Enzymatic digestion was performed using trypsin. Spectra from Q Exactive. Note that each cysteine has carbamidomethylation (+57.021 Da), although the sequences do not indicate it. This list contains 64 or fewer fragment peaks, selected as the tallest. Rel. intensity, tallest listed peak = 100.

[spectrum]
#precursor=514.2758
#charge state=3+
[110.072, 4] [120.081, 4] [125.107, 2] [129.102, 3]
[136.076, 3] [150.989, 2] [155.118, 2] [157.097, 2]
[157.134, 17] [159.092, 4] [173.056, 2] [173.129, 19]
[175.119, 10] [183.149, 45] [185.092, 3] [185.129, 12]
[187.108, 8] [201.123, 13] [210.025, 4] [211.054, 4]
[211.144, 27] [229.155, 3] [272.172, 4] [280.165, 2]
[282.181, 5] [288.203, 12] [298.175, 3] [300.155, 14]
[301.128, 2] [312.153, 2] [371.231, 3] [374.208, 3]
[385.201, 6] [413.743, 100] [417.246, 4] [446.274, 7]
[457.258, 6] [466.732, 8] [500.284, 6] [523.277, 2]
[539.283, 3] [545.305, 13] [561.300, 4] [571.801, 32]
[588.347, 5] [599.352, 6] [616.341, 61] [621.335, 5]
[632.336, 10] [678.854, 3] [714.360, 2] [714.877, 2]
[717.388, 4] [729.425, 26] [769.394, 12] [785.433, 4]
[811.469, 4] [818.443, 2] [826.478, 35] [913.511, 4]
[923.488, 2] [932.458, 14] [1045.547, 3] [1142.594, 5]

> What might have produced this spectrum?
LADVPIYHADALSR 0.99

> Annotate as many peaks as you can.
110.07 = imm(H), 136.08 = imm(Y), 157.13 = a2, 175.12 = y1, 185.13 = b2, 300.16 = b3, 312.15 = internal DVP, 374.21 = internal PIY, 385.20 = y7^2, 446.27 = y4, 466.73 = y8^2, 523.28 = y9^2, 561.30 = y5, 571.80 = y10^2, 621.34 = y11^2, 632.34 = y6, 678.85 = y12^2, 714.36 = y13^2, 769.39 = y7, 932.46 = y8, 1045.55 = y9, 1142.59 = y10

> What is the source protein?
Molybdopterin oxidoreductase family protein (C7S16_2287, A0AAW9D6I0, Burkholderia thailandensis), residues 403 to 416.

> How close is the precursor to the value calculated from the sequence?
Computed m/z 514.2755, giving +0.7 ppm error.

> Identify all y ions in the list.
y1, y4, y5, y6, y7, y8, y9, y10, y11, y12 and y13.